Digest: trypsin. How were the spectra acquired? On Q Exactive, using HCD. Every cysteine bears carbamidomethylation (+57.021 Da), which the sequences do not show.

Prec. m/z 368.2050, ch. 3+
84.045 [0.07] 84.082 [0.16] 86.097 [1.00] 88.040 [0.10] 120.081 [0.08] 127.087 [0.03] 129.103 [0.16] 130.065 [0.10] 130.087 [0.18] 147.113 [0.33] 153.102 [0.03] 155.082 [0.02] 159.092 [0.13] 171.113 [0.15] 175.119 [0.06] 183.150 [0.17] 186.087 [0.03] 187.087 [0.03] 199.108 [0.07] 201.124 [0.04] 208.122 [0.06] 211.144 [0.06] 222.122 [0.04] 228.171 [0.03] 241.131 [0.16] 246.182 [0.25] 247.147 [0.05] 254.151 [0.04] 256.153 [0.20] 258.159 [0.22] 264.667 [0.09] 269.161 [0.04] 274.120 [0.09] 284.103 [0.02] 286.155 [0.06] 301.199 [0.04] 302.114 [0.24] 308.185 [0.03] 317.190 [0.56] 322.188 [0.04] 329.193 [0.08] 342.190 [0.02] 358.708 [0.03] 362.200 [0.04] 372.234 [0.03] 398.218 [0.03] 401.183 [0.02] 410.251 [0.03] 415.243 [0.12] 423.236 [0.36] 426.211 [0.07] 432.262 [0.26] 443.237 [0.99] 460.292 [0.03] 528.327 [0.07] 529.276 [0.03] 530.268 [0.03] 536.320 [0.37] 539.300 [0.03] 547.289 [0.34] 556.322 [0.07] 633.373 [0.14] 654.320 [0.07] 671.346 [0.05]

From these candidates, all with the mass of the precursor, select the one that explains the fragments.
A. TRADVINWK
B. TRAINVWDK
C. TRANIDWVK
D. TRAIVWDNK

TRANIDWVK, candidate C. Matched b and y ions per candidate: 4 for A, 6 for B, 10 for C and 4 for D.

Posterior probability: 99%
Peak annotations:
immonium L/I	86.097
b4	443.237
y4	547.289
y1	147.113
y3	432.262
y2	246.182
internal-DW	302.114
b2	258.159
y1-NH3	130.087
y1-H2O	129.103
immonium K-NH3	84.082
b2-NH3	241.131
immonium W	159.092
a4	415.243
immonium D	88.040
internal-DW-CO	274.120
b3	329.193
b5	556.322
b4-NH3	426.211
a5	528.327
b6-NH3	654.320
y3-NH3++	208.122
internal-WV	286.155
b6	671.346
a3	301.199
b4++	222.122
p-H2O+++	362.200
b5-NH3	539.300
y4-H2O	529.276
internal-AN	186.087
y2-H2O	228.171
internal-DWV	401.183
internal-RAN	342.190